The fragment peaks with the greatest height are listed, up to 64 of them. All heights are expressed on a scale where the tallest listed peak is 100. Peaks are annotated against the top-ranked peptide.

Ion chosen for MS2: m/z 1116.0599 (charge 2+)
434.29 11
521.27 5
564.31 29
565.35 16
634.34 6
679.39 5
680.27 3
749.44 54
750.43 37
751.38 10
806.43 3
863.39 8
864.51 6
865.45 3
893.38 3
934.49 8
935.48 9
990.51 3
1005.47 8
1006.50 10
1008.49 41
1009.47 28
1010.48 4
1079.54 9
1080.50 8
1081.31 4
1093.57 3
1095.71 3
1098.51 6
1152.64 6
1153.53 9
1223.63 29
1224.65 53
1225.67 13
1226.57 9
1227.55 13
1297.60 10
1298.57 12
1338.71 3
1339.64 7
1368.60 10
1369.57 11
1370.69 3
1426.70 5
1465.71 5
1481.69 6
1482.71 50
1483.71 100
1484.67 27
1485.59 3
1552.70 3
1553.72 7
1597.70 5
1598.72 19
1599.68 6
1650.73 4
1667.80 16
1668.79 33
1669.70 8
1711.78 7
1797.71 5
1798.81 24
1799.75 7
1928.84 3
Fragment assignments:
564.31,y(4)
679.39,y(5) +D
863.39,y(7) +LA
934.49,y(8) +A
1005.47,y(9) +A
1152.64,y(10) +F
1223.63,y(11) +A
1338.71,y(12) +D
1482.71,y(14) +GS
1597.70,y(15) +D
434.29,b(1) +[TMTpro]-E
521.27,b(2) +S
634.34,b(3) +L
749.44,b(4) +D
806.43,b(5) +G
893.38,b(6) +S
1008.49,b(7) +D
1079.54,b(8) +A
1297.60,b(10) +FA
1368.60,b(11) +A
1481.69,b(12) +L
1552.70,b(13) +A
1667.80,b(14) +D
1465.71,y(14)-NH3
990.51,b(7)-H2O
1650.73,b(14)-NH3
680.27,y(5) 13C
1009.47,b(7) 13C
1080.50,b(8) 13C
1369.57,b(11) 13C
Interpretation: [TMTpro]-ESLDGSDAFAALADFLER, 0.99
PTMs: a TMTpro tag on the N-terminus | Mass error: -1.2 ppm | Cleavages seen: 14 of 17 | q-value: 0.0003 | From protein: Transcriptional regulator, TetR family (KY5_7641c, A0A291QLU0) | Residues: 95-112 | Neutral mass: 2230.105 Da | Residues the ladder does not order: F15-R18

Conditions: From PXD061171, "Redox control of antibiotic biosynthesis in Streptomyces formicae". The sample originates from Streptomyces formicae. Sample details: material: whole-cell biomass; medium: SFM agar; time: 5 days growth. Digestion: trypsin. Instrument = Orbitrap Eclipse; fragmentation = CID. MS2 resolution: low (0.5 m/z tolerance).